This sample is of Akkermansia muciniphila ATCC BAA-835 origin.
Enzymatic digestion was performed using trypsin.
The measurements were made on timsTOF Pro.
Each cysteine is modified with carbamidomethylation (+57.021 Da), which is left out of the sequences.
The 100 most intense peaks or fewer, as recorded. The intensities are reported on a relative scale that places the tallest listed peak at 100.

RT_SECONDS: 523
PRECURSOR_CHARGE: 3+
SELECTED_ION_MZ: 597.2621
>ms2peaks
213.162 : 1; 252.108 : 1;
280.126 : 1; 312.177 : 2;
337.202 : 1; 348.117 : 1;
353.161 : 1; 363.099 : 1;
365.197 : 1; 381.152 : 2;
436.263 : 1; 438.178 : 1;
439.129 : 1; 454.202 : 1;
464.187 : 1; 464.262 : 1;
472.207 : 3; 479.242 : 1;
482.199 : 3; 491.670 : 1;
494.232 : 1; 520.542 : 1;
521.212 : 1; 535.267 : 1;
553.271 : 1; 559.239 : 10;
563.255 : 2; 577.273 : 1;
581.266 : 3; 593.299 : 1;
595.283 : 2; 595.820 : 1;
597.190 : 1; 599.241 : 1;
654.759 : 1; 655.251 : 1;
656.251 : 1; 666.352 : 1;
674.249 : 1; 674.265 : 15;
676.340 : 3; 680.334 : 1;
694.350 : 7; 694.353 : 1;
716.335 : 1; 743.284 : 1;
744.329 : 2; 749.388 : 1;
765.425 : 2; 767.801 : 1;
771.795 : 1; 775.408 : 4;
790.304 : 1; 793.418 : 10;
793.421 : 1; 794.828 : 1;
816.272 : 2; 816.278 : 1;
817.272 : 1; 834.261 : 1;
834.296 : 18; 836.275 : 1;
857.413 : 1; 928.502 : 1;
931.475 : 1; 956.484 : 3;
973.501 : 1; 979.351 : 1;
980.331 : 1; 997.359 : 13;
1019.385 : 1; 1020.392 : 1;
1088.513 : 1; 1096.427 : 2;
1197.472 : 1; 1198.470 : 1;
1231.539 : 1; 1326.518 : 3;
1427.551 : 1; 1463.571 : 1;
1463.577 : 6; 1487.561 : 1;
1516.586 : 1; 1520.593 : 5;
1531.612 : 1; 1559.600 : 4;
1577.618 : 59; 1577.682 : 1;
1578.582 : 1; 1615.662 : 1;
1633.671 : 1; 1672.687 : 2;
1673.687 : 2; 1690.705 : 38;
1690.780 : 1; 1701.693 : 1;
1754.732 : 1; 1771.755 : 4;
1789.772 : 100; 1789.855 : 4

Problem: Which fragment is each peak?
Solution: 1789.772 -> precursor+, 1577.618 -> y13+, 1690.705 -> y14+, 834.296 -> y6+, 674.265 -> y5+, 997.359 -> y7+, 559.239 -> y4+, 793.418 -> b8+, 694.350 -> b7+, 1463.577 -> y11+, 1520.593 -> y12+, 1559.600 -> y13-H2O+, 775.408 -> b8-H2O+, 472.207 -> y3+, 1326.518 -> y10+, 676.340 -> b7-H2O+, 956.484 -> b9+, 381.152 -> int(GGHE), 765.425 -> a8+, 1672.687 -> y14-H2O+, 312.177 -> y2+, 1673.687 -> y14-H2O+ M+1, 1096.427 -> y8+, 1197.472 -> y9+, 464.262 -> b5+, 280.126 -> y4++, 1231.539 -> b11+, 593.299 -> b6+, 816.278 -> y6-H2O+, 599.241 -> y9++, 1198.470 -> y9+ M+1, 655.251 -> y10-NH3++, 436.263 -> a5+, 213.162 -> b2+, 666.352 -> a7+, 654.759 -> y10-H2O++, 979.351 -> y7-H2O+, 252.108 -> int(GGH), 439.129 -> int(YCD), 1615.662 -> b14+, 980.331 -> y7-NH3+

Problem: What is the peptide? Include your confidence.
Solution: {"VLGGHETVYCDSCHR": "99%"}

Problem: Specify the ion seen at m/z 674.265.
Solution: m/z 674.265 is assigned as y5+, that is, the last 5 residues (DSCHR), charge 1+.

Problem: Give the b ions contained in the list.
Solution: b2, b5, b6, b7, b8, b9, b11 and b14.

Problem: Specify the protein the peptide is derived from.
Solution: Uncharacterized protein (Amuc_0574, B2UPD4), residues 222 to 236.